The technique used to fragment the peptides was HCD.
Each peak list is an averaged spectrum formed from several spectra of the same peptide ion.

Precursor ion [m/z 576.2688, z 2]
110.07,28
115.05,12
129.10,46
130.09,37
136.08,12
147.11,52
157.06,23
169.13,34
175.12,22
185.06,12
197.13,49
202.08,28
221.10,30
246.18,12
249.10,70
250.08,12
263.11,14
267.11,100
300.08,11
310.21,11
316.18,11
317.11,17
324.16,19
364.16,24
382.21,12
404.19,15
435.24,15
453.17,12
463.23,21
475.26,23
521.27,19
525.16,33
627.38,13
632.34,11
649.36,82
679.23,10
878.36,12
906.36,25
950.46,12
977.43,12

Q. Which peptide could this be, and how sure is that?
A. SNDADPGLNVK, carrying a sodium ion in place of a proton (+21.982 Da) at an undetermined site (0.99)

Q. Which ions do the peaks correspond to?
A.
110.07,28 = n/a
115.05,12 = n/a
129.10,46 = y1-H2O
130.09,37 = y1-NH3
136.08,12 = n/a
147.11,52 = y1
157.06,23 = n/a
169.13,34 = n/a
175.12,22 = n/a
185.06,12 = b2-NH3
197.13,49 = n/a
202.08,28 = b2
221.10,30 = n/a
246.18,12 = y2
249.10,70 = n/a
250.08,12 = n/a
263.11,14 = n/a
267.11,100 = n/a
300.08,11 = b3-NH3
310.21,11 = n/a
316.18,11 = n/a
317.11,17 = b3
324.16,19 = n/a
364.16,24 = n/a
382.21,12 = internal-PGLN
404.19,15 = n/a
435.24,15 = n/a
453.17,12 = n/a
463.23,21 = n/a
475.26,23 = n/a
521.27,19 = n/a
525.16,33 = b5
627.38,13 = y6
632.34,11 = n/a
649.36,82 = n/a
679.23,10 = b7
878.36,12 = a9
906.36,25 = b9
950.46,12 = y9
977.43,12 = n/a